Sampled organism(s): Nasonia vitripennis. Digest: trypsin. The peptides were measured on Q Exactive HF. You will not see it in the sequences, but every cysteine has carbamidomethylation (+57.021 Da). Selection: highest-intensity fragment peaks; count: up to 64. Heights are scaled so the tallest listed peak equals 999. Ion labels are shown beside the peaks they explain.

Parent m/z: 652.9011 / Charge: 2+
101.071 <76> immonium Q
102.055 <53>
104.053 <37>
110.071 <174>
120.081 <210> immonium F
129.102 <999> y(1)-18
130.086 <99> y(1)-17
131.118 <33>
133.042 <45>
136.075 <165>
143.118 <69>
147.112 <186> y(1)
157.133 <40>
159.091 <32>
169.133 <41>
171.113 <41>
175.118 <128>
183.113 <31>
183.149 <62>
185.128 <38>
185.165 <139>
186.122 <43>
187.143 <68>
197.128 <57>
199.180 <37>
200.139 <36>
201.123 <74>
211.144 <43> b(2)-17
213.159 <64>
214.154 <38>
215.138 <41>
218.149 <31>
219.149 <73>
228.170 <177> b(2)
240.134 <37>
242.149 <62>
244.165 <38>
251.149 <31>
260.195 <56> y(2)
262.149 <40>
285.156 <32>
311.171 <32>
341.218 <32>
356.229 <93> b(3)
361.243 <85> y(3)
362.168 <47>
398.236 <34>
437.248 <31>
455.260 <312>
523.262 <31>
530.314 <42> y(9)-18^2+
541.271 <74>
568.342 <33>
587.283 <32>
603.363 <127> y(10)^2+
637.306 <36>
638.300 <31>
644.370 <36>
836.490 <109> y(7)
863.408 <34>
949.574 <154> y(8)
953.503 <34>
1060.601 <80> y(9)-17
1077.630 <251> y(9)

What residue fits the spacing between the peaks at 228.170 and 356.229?
The observed gap, 128.059, agrees with the residue mass of glutamine (Q), 128.059.

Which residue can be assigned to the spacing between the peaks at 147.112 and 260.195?
The spacing comes out at 113.083. That corresponds to leucine or isoleucine (L/I), residue mass 113.084.

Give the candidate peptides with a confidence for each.
VKQLTNFITLK
Estimated confidence: 0.99

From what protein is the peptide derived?
PurE domain-containing protein (100122105, A0A7M7G957), residues 399 to 409.